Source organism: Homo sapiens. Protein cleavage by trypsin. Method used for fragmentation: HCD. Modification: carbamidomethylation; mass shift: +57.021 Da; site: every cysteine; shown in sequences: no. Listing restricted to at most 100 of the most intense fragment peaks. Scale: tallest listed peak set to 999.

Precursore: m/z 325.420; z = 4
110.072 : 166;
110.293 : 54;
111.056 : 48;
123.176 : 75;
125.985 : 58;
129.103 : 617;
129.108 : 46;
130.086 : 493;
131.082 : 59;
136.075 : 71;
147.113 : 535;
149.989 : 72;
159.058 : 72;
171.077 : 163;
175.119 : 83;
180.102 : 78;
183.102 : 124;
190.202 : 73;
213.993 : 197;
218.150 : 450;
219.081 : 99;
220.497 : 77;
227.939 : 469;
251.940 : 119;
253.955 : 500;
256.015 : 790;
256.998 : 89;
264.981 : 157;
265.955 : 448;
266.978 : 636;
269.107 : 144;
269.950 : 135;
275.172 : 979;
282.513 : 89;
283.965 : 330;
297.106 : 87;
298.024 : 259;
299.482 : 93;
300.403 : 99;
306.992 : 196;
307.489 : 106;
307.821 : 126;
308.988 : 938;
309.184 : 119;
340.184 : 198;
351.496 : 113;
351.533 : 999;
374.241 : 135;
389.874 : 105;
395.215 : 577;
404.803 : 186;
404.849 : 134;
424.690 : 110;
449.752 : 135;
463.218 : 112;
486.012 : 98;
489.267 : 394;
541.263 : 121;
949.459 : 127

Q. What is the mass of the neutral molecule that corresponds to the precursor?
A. From (m/z − 1.00728) × 4 we get 1297.651 Da.

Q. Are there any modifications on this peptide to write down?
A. Negative.

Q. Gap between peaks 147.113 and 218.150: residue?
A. The residue mass of alanine (A) is 71.037, which matches the gap of 71.037.

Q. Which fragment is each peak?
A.
147.113 y1
218.150 y2
275.172 y3
374.241 y4
489.267 y5
309.184 y6 2+
351.533 y10 3+
395.215 y11 3+
463.218 b8 2+
541.263 b10 2+
129.103 y1-H2O
130.086 y1-NH3
449.752 y9-NH3 2+
219.081 a2
110.072 imm(H)

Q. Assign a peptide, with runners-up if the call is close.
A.
- DMHQGLKDVGAK - firm

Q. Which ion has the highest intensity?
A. The m/z 351.533 peak is y10 3+, meaning the last 10 residues (HQGLKDVGAK), charge 3+.

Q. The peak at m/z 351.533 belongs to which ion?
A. The ion at m/z 351.533 is y10 3+, corresponding to the last 10 residues (HQGLKDVGAK), charge 3+.